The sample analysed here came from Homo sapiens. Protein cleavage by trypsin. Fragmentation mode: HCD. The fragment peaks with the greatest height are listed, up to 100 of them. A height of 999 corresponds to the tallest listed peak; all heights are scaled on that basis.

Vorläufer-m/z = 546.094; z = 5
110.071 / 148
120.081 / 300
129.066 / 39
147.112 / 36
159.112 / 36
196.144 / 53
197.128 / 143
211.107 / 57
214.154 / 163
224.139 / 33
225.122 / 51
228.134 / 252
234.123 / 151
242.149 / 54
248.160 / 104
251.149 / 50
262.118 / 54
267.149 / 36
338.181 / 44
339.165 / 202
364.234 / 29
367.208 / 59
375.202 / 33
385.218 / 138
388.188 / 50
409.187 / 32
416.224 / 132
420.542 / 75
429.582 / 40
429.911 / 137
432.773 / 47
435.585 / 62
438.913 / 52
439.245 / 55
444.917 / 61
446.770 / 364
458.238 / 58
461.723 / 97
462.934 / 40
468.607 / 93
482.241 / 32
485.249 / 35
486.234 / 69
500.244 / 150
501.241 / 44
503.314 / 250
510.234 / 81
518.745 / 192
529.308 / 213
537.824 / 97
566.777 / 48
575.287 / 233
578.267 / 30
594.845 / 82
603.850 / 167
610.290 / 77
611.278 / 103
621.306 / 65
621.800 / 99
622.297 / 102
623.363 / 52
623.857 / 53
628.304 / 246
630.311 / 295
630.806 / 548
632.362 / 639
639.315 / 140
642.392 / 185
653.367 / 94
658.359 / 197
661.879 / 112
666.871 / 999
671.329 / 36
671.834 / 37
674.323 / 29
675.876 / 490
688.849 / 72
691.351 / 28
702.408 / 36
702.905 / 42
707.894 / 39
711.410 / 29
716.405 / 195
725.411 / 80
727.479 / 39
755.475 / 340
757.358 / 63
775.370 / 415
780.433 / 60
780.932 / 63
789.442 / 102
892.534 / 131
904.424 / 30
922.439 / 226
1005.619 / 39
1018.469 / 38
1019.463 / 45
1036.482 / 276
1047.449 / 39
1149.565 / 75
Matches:
#1 TRSAIILHLSNGSVQINFFQDHTK, near certain
Elemental formula: C121H192N36O36 | Bonds covered: 19 of 23 | Taxon: Homo sapiens | Order not shown by the fragments: T1-A4, S10-N11
Assignments:
Imm-H	110.071
Imm-F	120.081
y1	147.112
int. QI-CO	214.154
int. VQ	228.134
int. NF-CO	234.123
int. QI	242.149
y2	248.160
int. LH	251.149
int. NF	262.118
int. HLS	338.181
int. ILH	364.234
y3-H2O	367.208
int. INF	375.202
y3	385.218
y6^2	388.188
int. NFF	409.187
b4	416.224
b8^2	446.770
y7^2	461.723
y4	500.244
b9^2	503.314
y8-NH3^2	510.234
y8^2	518.745
b5	529.308
b10-H2O^2	537.824
y9-NH3^2	566.777
y9^2	575.287
b11-H2O^2	594.845
b11^2	603.850
y5-H2O	610.290
y5-NH3	611.278
y5	628.304
y10-H2O^2	630.311
y10-NH3^2	630.806
b12^2	632.362
y10^2	639.315
b6	642.392
b13-H2O^2	666.871
b13^2	675.876
y11^2	688.849
b14-H2O^2	716.405
b14^2	725.411
a7	727.479
b7	755.475
y6-H2O	757.358
y6	775.370
b15-H2O^2	780.433
b15-NH3^2	780.932
b15^2	789.442
b8	892.534
y7-H2O	904.424
y7	922.439
b9	1005.619
y8-H2O	1018.469
y8-NH3	1019.463
y8	1036.482
y9	1149.565